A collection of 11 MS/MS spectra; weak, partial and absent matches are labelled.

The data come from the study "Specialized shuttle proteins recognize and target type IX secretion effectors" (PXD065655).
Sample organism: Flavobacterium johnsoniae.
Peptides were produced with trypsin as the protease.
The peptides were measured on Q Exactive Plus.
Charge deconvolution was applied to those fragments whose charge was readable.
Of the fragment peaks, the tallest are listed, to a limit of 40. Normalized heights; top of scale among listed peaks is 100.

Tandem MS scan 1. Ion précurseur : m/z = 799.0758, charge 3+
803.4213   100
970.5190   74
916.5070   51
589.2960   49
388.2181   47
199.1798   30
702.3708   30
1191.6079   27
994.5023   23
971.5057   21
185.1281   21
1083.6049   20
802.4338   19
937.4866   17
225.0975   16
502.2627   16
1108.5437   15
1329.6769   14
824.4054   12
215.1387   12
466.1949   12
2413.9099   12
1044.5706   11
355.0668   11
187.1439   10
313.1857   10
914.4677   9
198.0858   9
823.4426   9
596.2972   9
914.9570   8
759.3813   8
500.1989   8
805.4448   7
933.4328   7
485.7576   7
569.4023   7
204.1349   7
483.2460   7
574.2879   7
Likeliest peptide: ALQSTTTYSIGNNQLTLSNPSGK
How sure: confident, 99%
Source protein: Heat shock protein HslJ (SAMN05444388_102151, A0A1M5IKW5)
Neutral mass: 2394.206 Da
Annotation: b2 (185.1281); int. LT-CO (187.1439); y2 (204.1349); int. LT (215.1387); b3 (313.1857); y4 (388.2181); y5 (502.2627); y6 (589.2960); y7 (702.3708); y8 (803.4213); y9 (916.5070); y10 (1044.5706); y13 (1329.6769)

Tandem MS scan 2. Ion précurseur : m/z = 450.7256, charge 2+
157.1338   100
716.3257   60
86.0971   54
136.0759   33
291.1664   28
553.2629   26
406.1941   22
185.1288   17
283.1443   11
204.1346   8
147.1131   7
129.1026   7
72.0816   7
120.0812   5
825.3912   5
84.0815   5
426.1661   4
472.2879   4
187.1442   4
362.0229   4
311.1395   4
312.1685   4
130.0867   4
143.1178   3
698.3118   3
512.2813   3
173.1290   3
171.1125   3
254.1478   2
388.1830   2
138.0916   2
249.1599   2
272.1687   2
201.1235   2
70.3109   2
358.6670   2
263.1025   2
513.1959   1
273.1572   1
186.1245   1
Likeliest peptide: none found
Neutral mass: 899.437 Da

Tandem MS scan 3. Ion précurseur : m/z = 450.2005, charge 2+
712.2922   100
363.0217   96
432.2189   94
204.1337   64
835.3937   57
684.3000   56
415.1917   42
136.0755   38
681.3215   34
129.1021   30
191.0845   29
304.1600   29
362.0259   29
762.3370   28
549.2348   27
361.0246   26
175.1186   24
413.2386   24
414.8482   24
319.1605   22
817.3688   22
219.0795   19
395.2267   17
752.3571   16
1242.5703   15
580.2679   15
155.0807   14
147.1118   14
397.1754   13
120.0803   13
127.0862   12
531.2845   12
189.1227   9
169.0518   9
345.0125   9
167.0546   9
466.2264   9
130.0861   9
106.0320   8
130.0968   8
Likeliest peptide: not identified
Neutral mass: 898.386 Da

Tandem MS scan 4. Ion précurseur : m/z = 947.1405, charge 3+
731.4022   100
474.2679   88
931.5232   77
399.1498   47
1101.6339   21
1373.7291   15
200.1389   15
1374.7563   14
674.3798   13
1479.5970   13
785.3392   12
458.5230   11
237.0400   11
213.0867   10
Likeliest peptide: NIPDADPESGLGSNVGSQGLSIGSLPTTR
How sure: tentative, 60%
Next best: none of these, tentative, 40%
Neutral mass: 2838.400 Da
Annotation: a2 (200.1389); int. PD (213.0867); int. PDAD (399.1498); y4 (474.2679); y6 (674.3798); y7 (731.4022); y9 (931.5232); y11 (1101.6339); y14 (1373.7291)

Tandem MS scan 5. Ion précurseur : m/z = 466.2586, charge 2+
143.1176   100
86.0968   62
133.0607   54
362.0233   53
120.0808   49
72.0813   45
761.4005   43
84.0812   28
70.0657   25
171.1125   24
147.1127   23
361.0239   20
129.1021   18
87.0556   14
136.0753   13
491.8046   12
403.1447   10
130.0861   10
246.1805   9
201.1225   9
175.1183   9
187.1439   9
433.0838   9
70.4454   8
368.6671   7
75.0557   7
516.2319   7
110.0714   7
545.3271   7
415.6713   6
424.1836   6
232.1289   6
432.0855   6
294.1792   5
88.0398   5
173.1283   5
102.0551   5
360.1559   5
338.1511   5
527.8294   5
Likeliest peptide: GISEDALVK
How sure: leaning, 70%
Next best: none of these, doubtful, 30%
Neutral mass: 930.503 Da
Annotation: imm V (72.0813); imm K-NH3 (84.0812); imm L/I (86.0968); imm D (88.0398); imm E (102.0551); y1-H2O (129.1021); y1-NH3 (130.0861); a2 (143.1176); y1 (147.1127); b2 (171.1125); int. IS-CO (173.1283); int. IS (201.1225); y2 (246.1805); int. SEDA (403.1447); y5 (545.3271); y7 (761.4005)

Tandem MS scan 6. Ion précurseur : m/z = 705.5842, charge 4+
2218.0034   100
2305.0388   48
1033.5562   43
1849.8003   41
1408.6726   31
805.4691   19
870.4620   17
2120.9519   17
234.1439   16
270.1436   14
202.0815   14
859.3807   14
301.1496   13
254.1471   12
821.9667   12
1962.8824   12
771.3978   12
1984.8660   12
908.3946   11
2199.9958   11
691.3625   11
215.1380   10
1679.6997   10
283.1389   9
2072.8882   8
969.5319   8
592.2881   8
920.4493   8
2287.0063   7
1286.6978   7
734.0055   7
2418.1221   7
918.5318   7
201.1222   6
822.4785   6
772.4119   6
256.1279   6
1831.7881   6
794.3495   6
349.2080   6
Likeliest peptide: NSVTLSPGTLGLSDKDYYNSDDKDSK
How sure: confident, 99%
Source protein: Endothelin-converting enzyme/putative endopeptidase (SAMN05444388_108136, A0A1M5RHI3)
Neutral mass: 2818.308 Da
Annotation: int. VT (201.1222); b2 (202.0815); int. TL (215.1380); y2 (234.1439); int. PGT (256.1279); b3-H2O (283.1389); b3 (301.1496); y5 (592.2881); y7 (794.3495); y8 (908.3946); y14 (1679.6997); y16-H2O (1831.7881); y16 (1849.8003); y17 (1962.8824); y19 (2120.9519); y20-H2O (2199.9958); y20 (2218.0034); y21 (2305.0388); y22 (2418.1221)

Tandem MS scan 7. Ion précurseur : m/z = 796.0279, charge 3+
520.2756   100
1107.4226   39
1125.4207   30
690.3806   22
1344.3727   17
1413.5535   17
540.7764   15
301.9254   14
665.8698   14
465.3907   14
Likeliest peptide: DEERYDDTTIDQNTGLPFEK
How sure: tentative, 60%
Next best: none of these, tentative, 40%
Neutral mass: 2385.062 Da
Annotation: y4 (520.2756); y6 (690.3806); b9-H2O (1107.4226); b9 (1125.4207)

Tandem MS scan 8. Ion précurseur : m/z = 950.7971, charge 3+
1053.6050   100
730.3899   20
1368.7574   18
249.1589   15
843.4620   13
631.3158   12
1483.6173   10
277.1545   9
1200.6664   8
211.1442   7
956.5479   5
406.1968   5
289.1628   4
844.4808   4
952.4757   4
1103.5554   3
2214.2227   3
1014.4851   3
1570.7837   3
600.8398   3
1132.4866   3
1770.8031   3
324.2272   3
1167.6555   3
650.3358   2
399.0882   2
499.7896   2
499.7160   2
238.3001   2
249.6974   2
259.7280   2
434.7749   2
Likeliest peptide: LYELDGYGHGM(ox)TEPAFPLLVNEVNR
How sure: fairly confident, 90%
Source protein: Acetyl esterase/lipase (SAMN05444388_10663, A0A1M5PUU5)
Neutral mass: 2849.369 Da
Annotation: int. PL (211.1442); a2 (249.1589); b2 (277.1545); y2 (289.1628); int. PLL (324.2272); b3 (406.1968); y10^2 (600.8398); y5 (631.3158); y6 (730.3899); y7 (843.4620); y8 (956.5479); y9 (1053.6050); y10 (1200.6664); y12 (1368.7574)

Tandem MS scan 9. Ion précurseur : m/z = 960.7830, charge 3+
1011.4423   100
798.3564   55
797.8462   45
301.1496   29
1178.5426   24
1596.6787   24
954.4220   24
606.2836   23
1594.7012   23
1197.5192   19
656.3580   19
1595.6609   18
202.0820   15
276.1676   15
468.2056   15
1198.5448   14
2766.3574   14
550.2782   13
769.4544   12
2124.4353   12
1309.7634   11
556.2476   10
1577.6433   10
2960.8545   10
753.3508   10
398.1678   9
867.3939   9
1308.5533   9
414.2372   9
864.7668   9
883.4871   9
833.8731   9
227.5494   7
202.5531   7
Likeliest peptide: SNVLLEITSEEAPGDQWGSNFSNETR
How sure: confident, 99%
Source protein: DUF4468 domain-containing protein (SAMN05444388_101838, A0A1M5HF90)
Neutral mass: 2879.327 Da
Annotation: b2 (202.0820); y2 (276.1676); b3 (301.1496); int. PGDQ (398.1678); b4 (414.2372); y5 (606.2836); b6 (656.3580); y6 (753.3508); b7 (769.4544); y14^2 (797.8462); y7 (867.3939); y8 (954.4220); y9 (1011.4423); y10 (1197.5192); y11-NH3 (1308.5533); y14-NH3 (1577.6433); y14 (1594.7012)

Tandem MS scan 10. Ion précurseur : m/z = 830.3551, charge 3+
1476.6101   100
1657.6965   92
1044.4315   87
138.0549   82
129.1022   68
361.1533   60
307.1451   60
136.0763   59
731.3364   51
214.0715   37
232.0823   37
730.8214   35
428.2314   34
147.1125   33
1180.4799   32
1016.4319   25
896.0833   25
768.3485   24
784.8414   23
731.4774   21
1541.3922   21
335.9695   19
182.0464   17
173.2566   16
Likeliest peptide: unknown
Neutral mass: 2488.043 Da

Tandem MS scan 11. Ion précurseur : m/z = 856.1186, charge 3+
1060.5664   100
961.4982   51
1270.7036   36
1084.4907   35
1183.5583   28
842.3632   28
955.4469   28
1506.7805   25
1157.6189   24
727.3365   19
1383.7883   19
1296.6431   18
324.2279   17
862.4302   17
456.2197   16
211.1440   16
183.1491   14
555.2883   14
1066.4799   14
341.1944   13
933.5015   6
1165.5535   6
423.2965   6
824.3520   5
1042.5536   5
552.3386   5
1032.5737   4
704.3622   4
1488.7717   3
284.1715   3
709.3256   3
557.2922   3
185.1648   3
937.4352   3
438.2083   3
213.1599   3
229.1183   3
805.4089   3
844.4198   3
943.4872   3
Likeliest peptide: SGITTSKQLSSTAFSFLLYSKDGK
How sure: doubtful, 30%
Next best: none of these, leaning, 70%
Neutral mass: 2565.334 Da
Annotation: b20^2 (1060.5664); y10 (1157.6189)